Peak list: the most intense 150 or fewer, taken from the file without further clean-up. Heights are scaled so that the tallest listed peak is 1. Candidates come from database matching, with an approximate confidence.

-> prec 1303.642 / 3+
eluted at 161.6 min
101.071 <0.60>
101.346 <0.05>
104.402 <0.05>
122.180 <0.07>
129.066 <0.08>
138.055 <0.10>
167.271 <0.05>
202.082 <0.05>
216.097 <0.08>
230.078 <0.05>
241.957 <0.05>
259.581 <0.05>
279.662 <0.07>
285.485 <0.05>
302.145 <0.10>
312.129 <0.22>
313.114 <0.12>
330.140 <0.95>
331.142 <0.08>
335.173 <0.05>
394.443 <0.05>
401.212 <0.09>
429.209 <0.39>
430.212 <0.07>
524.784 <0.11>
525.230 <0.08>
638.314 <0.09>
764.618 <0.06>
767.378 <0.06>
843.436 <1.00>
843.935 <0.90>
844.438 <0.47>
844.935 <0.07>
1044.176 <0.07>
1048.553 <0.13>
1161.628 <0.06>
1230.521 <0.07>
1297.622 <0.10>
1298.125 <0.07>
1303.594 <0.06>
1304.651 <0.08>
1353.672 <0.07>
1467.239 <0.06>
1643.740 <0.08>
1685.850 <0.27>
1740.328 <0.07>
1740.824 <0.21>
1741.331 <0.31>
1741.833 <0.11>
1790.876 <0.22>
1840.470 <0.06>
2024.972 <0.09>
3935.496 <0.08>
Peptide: NSQVGSDNSSILLFDSTQESLPPSQDIPAIFREGMK as its M+1 isotope (85%)
Formula: C168H267N45O60S
Calculated mass: 3906.8946 Da
Matched intensity: 80%
Bonds covered: 9 of 35
Protein match: Zinc finger protein 280C (ZNF280C, Q8ND82)
Taxon: Homo sapiens
Observed mass: 3907.904 Da (M+1 peak)
Residues the ladder does not order: N1-S2, G5-L12, L13-L21, P22-D26, P28-I30, F31-E33, G34-K36
Marked peaks:
335.173 y3
767.378 y6
1048.553 y9
524.784 y9++
1161.628 y10
1685.850 y15
843.436 y15++
1353.672 y24++
1740.328 y32++
202.082 b2
330.140 b3
429.209 b4
312.129 b3-H2O
313.114 b3-NH3
302.145 a3
401.212 a4
1297.622 p-NH3+++
216.097 internal-SQ
230.078 internal-DN
525.230 internal-PPSQD
638.314 internal-PPSQDI
101.071 imm. Q
331.142 b3 iso1
430.212 b4 iso1
843.935 y15++ iso1
844.438 y15++ iso2
844.935 y15++ iso3
1740.824 y32++ iso1
1741.331 y32++ iso2
1741.833 y32++ iso3

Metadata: Sample: Homo sapiens. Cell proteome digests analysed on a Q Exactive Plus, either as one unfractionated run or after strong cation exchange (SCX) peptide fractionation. Conditions of this sample: method: strong cation exchange fractionation; extract: strong cation exchange peptide fraction; fraction: SCX fraction 5. Protein cleavage by trypsin. How were the ions fragmented? By HCD.